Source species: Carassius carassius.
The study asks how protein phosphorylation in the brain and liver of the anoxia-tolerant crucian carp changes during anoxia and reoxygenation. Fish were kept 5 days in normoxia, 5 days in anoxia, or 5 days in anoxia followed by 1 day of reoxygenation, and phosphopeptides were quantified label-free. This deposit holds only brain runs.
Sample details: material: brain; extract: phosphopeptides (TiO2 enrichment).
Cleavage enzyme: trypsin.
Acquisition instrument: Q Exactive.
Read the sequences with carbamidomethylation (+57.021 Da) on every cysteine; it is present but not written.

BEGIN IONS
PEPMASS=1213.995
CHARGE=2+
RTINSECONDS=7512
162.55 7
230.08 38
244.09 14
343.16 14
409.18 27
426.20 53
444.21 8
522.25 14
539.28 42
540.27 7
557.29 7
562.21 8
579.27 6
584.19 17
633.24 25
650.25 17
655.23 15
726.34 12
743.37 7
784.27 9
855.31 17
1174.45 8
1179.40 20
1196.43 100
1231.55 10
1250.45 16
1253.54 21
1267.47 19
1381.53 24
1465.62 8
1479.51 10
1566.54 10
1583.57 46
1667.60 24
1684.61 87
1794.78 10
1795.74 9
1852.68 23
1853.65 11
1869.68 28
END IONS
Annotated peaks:
m/z 562.21: y6
m/z 633.24: y7 +A
m/z 784.27: y8 +E[+21.9819]
m/z 855.31: y9 +A
m/z 1196.43: y12 +PDE
m/z 1267.47: y13 +A
m/z 1583.57: y16 +SDN
m/z 1684.61: y17 +T
m/z 230.08: b2 +DN
m/z 343.16: b3 +L
m/z 444.21: b4 +T
m/z 557.29: b5 +L
m/z 743.37: b6 +W
m/z 1231.55: b11
m/z 244.09: y2-H2O
m/z 1179.40: y12-NH3
m/z 1250.45: y13-NH3
m/z 1479.51: y15-NH3
m/z 1566.54: y16-NH3
m/z 1667.60: y17-NH3
m/z 1852.68: y18-H2O
m/z 426.20: b4-H2O
m/z 539.28: b5-H2O
m/z 540.27: b5-NH3
m/z 726.34: b6-NH3
Interpretation: DNLTLWTSDNAPDEAEAGEGGEN, carrying a sodium ion in place of a proton (+21.982 Da) at an undetermined site (prob. 0.90)